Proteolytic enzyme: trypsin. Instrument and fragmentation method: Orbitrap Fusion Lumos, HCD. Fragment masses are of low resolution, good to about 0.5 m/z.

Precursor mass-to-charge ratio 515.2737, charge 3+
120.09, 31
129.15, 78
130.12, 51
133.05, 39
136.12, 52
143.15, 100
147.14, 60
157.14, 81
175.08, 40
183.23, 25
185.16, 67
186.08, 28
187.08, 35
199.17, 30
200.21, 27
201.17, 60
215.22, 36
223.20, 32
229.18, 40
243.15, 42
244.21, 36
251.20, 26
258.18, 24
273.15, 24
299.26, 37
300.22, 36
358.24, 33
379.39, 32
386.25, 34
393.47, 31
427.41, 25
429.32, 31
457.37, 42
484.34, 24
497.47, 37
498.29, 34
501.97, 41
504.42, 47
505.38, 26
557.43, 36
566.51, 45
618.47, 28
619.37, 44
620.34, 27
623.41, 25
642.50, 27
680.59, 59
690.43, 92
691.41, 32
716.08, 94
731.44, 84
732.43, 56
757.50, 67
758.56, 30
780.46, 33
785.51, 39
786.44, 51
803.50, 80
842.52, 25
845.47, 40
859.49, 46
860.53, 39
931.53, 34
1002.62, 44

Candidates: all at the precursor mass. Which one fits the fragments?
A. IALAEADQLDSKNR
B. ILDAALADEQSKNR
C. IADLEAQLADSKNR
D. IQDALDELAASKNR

Pick C, IADLEAQLADSKNR. Number of matched b and y ions: 10 for A, 5 for B, 13 for C and 5 for D.

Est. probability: 99%
Ions assigned:
- a2+ or y1-H2O+, 157.14
- y1+, 175.08
- b2+, 185.16
- y9++, 501.97
- y4+, 504.42
- y10++, 566.51
- y5+, 619.37
- y12++, 680.59
- y6+, 690.43
- y6+ M+1, 691.41
- y13++, 716.08
- y7+, 803.50
- y8+, 931.53
- y9+, 1002.62